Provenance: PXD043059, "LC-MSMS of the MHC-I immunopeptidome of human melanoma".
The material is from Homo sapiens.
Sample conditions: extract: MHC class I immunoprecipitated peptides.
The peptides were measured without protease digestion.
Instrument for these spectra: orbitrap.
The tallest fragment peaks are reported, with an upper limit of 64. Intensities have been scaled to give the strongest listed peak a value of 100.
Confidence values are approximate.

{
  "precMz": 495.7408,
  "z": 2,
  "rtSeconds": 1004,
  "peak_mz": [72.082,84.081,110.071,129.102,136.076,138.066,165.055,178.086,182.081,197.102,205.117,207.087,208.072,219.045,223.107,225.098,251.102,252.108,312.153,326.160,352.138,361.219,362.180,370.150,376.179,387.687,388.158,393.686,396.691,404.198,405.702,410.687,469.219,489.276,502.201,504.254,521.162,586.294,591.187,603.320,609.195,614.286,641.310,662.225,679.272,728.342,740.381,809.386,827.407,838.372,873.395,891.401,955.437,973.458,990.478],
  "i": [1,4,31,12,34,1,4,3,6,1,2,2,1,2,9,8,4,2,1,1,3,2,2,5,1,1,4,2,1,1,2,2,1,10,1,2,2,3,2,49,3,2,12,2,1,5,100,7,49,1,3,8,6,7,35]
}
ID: YSHNQRSV
Match probability: 99%
Also possible: none
Molecular formula: C41H63N15O14 | Calculated mass: 989.4679 Da | Intensity explained: 77% | Observed mass: 989.467 Da | Order not fixed by the main ion series: none
Assigned peaks: {"72.082": "imm. V", "110.071": "imm. H", "136.076": "imm. Y", "197.102": "internal SH-CO", "205.117": "y2", "207.087": "internal SH-H2O", "223.107": "a2", "225.098": "internal SH", "251.102": "b2", "252.108": "internal HN", "361.219": "y3", "362.180": "y6-NH3++", "370.150": "b3-H2O", "388.158": "b3", "393.686": "b6++", "405.702": "y7-NH3++", "489.276": "y4", "502.201": "b4", "586.294": "y5-NH3", "603.320": "y5", "740.381": "y6", "827.407": "y7", "873.395": "b7", "990.478": "prec"}